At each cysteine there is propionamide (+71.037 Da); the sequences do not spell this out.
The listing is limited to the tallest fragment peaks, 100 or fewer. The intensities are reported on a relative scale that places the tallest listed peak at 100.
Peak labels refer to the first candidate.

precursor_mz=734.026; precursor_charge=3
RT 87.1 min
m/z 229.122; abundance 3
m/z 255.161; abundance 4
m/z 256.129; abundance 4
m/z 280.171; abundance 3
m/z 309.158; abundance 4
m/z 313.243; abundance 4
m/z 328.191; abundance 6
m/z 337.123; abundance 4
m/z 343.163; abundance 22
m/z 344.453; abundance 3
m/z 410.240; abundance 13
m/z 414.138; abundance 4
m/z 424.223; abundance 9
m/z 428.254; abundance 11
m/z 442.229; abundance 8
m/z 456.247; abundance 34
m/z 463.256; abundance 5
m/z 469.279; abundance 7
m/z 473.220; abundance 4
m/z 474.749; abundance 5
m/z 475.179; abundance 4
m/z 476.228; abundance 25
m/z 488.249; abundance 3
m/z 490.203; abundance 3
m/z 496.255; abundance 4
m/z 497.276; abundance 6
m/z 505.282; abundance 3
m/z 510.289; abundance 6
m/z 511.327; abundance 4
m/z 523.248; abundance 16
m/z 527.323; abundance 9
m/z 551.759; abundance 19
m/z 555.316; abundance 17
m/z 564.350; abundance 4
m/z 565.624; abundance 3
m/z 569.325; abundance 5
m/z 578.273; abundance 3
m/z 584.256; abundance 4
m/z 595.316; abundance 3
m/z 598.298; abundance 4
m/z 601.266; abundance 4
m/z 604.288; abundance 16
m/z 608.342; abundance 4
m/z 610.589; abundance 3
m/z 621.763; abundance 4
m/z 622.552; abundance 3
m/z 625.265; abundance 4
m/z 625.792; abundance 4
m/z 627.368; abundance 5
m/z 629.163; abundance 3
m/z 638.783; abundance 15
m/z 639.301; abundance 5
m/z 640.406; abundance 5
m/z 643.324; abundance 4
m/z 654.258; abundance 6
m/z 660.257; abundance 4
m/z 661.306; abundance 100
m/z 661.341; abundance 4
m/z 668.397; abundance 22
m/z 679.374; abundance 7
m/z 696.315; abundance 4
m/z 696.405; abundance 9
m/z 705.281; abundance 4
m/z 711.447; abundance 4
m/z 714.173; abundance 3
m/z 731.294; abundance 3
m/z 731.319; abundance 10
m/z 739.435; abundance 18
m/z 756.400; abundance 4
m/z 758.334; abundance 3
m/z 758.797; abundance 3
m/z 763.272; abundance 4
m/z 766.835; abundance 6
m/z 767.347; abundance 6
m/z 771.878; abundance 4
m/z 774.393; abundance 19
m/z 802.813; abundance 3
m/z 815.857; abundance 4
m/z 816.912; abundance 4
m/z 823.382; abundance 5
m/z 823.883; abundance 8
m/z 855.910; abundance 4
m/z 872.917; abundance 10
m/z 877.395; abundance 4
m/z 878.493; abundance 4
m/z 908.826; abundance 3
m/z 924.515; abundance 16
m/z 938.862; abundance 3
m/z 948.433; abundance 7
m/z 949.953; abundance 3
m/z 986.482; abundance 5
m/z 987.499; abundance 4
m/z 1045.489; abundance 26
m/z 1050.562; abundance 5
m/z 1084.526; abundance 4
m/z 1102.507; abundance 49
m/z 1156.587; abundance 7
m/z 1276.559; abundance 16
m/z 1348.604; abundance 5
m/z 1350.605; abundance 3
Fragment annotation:
b2	229.122
b4	343.163
a5	428.254
b5	456.247
internal-CIGQ	473.220
y3	476.228
y8^2	523.248
a6	527.323
y9^2	551.759
b6	555.316
y4	604.288
y10^2	638.783
a7	640.406
y5	661.306
b7	668.397
y12^2	731.319
b8	739.435
y13-17^2	758.334
y13^2	766.835
y6	774.393
y14^2	823.382
y14^2 iso1	823.883
y15^2	872.917
b10	924.515
y7	948.433
y18^2	986.482
y8	1045.489
y9	1102.507
y10	1276.559
Plausible peptides: {"DLGGIVLANACGPCIGQWDR": "99%"}
Modifications: only the fixed ones
Molecular formula: C94H150N28O29S2
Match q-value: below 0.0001
Precursor neutral mass: 2199.056 Da
Stretches of unproven order: D1-L2, N9-A10, W18-R20

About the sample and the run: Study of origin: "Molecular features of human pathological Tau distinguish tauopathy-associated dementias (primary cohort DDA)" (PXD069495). In terms of species, the sample is from Homo sapiens. Sample details: material: cerebral cortex; clinical group: chronic traumatic encephalopathy; extract: sarkosyl-insoluble fraction. Enzyme: trypsin. Measurements were performed with timsTOF Pro as the instrument.